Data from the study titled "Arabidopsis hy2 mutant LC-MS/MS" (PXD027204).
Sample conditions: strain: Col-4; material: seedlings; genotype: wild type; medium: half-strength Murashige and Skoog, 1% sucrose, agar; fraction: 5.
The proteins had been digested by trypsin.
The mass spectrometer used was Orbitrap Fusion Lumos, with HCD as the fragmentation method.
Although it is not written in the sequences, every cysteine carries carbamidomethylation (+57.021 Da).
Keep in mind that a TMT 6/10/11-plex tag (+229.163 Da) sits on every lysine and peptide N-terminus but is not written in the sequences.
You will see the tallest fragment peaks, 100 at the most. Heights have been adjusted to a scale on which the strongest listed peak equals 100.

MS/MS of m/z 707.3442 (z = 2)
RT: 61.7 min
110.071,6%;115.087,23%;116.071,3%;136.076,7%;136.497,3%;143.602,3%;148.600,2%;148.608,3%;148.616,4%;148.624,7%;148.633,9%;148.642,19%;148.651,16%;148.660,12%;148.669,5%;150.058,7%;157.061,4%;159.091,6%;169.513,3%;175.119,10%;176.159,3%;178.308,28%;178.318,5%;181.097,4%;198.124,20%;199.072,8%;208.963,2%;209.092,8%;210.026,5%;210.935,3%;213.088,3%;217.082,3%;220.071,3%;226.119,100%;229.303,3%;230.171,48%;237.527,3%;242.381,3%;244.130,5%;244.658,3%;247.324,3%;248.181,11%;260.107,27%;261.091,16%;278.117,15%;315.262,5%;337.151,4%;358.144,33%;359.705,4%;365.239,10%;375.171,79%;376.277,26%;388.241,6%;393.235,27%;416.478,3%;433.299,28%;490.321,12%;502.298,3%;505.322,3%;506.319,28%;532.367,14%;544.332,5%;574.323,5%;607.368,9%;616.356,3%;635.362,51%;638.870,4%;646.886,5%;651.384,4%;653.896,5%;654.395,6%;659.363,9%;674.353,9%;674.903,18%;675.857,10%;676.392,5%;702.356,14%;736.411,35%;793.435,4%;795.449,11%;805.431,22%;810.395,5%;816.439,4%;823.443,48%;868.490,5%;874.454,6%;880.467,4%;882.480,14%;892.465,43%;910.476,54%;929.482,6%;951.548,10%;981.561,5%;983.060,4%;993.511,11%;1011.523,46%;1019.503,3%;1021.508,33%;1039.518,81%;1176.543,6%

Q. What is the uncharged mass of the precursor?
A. 1412.674 Da = 2 × (m/z − 1.00728).

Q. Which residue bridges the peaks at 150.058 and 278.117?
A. The gap is 128.059, which matches glutamine (Q), residue mass 128.059.

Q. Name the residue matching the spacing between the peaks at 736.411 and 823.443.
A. Peak-to-peak difference 87.032; matches serine (S), residue mass 87.032.

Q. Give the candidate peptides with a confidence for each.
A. YLETSSEPQM
ID confidence: near certain

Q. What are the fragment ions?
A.
226.119: internal PQ
1039.518: b7
375.171: y3
910.476: b6
635.362: b3
823.443: b5
230.171: tag ion
1011.523: a7
892.465: b6-H2O
736.411: b4
358.144: y3-NH3
1021.508: b7-H2O
506.319: b2
260.107: y2-H2O
393.235: b1
805.431: b5-H2O
198.124: internal PQ-CO
261.091: y2-NH3
278.117: y2
882.480: a6
795.449: a5
365.239: a1
607.368: a3
199.072: internal SE-H2O
136.076: imm Y
150.058: y1
217.082: internal SE

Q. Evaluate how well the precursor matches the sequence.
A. Error +3.0 ppm vs. calculated m/z 707.3421.